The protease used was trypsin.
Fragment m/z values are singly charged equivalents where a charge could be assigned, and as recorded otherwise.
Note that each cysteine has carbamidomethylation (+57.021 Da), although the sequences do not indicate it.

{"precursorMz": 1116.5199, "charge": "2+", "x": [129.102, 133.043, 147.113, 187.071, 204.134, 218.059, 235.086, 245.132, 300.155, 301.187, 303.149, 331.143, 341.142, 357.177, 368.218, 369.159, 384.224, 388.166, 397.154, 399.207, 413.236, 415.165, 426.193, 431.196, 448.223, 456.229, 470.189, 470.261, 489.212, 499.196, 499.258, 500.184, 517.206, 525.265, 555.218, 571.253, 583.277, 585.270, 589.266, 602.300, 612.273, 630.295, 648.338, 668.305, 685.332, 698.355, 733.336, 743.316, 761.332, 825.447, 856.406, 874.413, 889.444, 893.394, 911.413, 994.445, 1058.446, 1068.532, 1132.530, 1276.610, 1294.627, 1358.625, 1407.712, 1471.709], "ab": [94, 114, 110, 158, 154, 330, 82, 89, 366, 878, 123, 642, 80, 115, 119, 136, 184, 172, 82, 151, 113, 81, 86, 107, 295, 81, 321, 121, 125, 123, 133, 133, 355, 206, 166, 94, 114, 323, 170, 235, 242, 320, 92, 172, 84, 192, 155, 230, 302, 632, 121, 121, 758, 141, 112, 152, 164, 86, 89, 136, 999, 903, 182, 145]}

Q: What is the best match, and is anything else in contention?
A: CGLGELMLPENEPGSSIM[+15.9949]PGK
Confidence in the match: 99%
Next best: nothing close

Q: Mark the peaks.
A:
y1+	147.11
y2+	204.13
y3+	301.19
y4+	448.22
y6+	648.34
y9+	889.44
y11+	1132.53
y13+	1358.63
y14+	1471.71
b2+	218.06
b3+	331.14
b4+	388.17
b5+	517.21
b6+	630.30
b7+	761.33
b8+	874.41
y1-H2O+	129.10
y4-CH4SO+	384.22
y4-NH3+	431.20
y9-CH4SO+	825.45
y11-CH4SO+	1068.53
y13-CH4SO+	1294.63
y14-CH4SO+	1407.71
b5-H2O+	499.20
b7-H2O+	743.32
b8-H2O+	856.41
a1+	133.04
a3+	303.15
a5+	489.21
a6+	602.30
a7+	733.34
int(GE)	187.07
int(LM)	245.13
int(LGE)	300.16
int(PEN)	341.14
int(GLGE)	357.18
int(LGEL)	413.24
int(PENE)	470.19
int(PGSSIM[+15.9949])	589.27

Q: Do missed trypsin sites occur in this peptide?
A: None were missed.

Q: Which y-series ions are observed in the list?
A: y1, y2, y3, y4, y6, y9, y11, y13 and y14.

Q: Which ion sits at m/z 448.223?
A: mz=448.223; ion=y4+; description=the last 4 residues (MPGK), charge 1+